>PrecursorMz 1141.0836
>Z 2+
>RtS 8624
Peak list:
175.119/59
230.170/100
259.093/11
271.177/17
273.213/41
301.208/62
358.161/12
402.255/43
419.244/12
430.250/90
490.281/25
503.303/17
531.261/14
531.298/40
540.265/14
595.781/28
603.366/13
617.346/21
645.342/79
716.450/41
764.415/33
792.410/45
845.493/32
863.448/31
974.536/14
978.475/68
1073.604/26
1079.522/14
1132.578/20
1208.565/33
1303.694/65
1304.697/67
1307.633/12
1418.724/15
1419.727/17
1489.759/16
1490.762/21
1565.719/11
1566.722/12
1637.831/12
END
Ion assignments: 175.119 -> y1 +R; 419.244 -> y3 +ML; 490.281 -> y4 +A; 603.366 -> y5 +I; 716.450 -> y6 +L; 845.493 -> y7 +E; 974.536 -> y8 +E; 1073.604 -> y9 +V; 1303.694 -> y11 +TE; 1418.724 -> y12 +D; 1489.759 -> y13 +A; 301.208 -> b1 +[TMT6plex]-A; 430.250 -> b2 +E; 531.298 -> b3 +T; 645.342 -> b4 +N; 792.410 -> b5 +F; 863.448 -> b6 +A; 978.475 -> b7 +D; 1079.522 -> b8 +T; 1208.565 -> b9 +E; 1307.633 -> b10 +V; 1565.719 -> b12 +EE; 271.177 -> y2-NH3; 273.213 -> a1; 402.255 -> a2; 503.303 -> a3; 617.346 -> a4; 764.415 -> a5; 1132.578 -> precursor-NH3^2+; 259.093 -> internal-EE; 358.161 -> internal-EVE; 230.170 -> whole tag; 1304.697 -> y11 isotope; 1419.727 -> y12 isotope; 1490.762 -> y13 isotope; 1566.722 -> b12 isotope
First choice: [TMT6plex]-AETNFADTEVEELIAMLR (confidence 99%)
Matched intensity: 95%; Cleavages seen: 16 of 17; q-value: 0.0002; Precursor neutral mass: 2280.153 Da; Residues the ladder does not order: M16-L17

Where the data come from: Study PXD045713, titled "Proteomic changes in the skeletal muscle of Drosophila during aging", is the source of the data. The sample was sourced from Drosophila melanogaster. Sample details: run type: fraction series; strain: w1118; material: thorax (skeletal muscle), male; mixed conditions: age 1 week and 8 weeks; fraction: 14. The peptides result from digestion with trypsin. Instrument: Orbitrap Fusion (fragmentation by HCD).